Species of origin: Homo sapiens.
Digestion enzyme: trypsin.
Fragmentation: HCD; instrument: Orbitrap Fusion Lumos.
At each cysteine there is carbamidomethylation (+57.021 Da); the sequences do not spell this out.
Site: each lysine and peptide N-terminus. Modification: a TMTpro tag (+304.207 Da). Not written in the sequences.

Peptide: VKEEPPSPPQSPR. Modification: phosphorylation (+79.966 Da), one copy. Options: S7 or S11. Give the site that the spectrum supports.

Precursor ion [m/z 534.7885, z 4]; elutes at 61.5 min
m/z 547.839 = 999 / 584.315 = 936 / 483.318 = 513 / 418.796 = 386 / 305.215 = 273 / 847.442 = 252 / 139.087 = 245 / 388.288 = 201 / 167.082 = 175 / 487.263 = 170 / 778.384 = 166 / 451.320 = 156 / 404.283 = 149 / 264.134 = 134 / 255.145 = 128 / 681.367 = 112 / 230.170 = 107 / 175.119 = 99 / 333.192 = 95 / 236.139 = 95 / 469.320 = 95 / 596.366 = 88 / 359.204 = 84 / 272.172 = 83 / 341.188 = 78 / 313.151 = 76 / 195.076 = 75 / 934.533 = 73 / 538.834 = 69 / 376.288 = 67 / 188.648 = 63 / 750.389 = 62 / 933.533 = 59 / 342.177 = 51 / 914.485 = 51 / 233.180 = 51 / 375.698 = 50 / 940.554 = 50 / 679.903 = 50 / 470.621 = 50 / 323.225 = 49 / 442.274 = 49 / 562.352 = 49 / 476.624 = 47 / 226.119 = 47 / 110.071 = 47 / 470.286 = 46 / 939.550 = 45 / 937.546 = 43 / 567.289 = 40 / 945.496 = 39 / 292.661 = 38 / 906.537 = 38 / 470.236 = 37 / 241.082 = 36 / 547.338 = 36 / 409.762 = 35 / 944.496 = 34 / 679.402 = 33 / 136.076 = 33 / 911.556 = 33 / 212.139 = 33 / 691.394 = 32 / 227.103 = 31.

There is a fit between y4 at 487.263, y5 at 584.315 and y6 at 681.367 and S7, and none between y4 at 487.263, y5 at 584.315 and y6 at 681.367 and S11. Site = S7; peptide = VKEEPPS[Phospho]PPQSPR.

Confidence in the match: very strong
Peaks accounted for: 547.839 (b4^2); 584.315 (y5); 483.318 (b3^2); 418.796 (b2^2); 305.215 (tag ion); 847.442 (y8-98); 487.263 (y4); 404.283 (b1); 255.145 (y2-17); 681.367 (y6); 175.119 (y1); 596.366 (b5^2); 359.204 (y3); 272.172 (y2); 341.188 (y6^2); 313.151 (int. PQS); 538.834 (b4-18^2); 376.288 (a1); 750.389 (y7-98); 342.177 (y3-17); 375.698 (y7-98^2); 679.903 (b7-98^2+i); 562.352 (int. KE); 226.119 (int. PQ); 567.289 (y5-17); 945.496 (y9-98+i); 292.661 (y5^2); 470.236 (y4-17); 944.496 (y9-98); 679.402 (b7-98^2); 691.394 (int. KEE); 227.103 (int. EP)